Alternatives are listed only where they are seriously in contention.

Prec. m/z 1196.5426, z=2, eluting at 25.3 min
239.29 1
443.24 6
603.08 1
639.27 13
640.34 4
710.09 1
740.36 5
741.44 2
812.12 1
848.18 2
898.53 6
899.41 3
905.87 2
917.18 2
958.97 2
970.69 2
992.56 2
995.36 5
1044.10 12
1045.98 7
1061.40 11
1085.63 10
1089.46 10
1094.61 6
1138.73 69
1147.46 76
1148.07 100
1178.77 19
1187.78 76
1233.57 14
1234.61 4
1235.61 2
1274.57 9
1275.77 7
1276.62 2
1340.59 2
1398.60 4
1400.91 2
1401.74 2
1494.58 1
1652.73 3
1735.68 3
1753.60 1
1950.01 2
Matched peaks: y4 (443.24); y6 +PV (639.27); y7 +T (740.36); y9 +SA (898.53); y12 +PTH (1233.57); b10 (992.56); b14 (1494.58); b16 +SA (1652.73); b20++ (1044.10); b21++ +T (1094.61); b11-H3PO4 (1061.40); b13-NH3 (1340.59); b17-H2O (1735.68); b21-H2O++ (1085.63); y21++ or b22-H3PO4++ (1089.46); prec-H3PO4++ (1147.46); prec-H2O++ (1187.78); y6 M+1 (640.34); y7 M+1 (741.44); y9 M+1 (899.41); y12 M+1 (1234.61)
Best match: TISSSSERGSS(+79.97)PTHSATPVHTSV
Probability: 95%
Modifications: phosphorylation on S11; Molecular formula: C94H155N30O41P; Taxon: Mus musculus

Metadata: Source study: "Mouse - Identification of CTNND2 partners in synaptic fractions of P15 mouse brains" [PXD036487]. The sample derives from Mus musculus. Brain subcellular fractionation gave CHAPS-solubilised synaptic membranes; co-IP used anti-CTNND2 or IgG cross-linked to protein G magnetic beads; on-bead trypsin/LysC digestion; C18 StageTip desalting; LC-MS/MS on an Orbitrap Fusion. The protease used was trypsin. Instrument and fragmentation method: Orbitrap Fusion, HCD. Fragment tolerance: 0.5 m/z.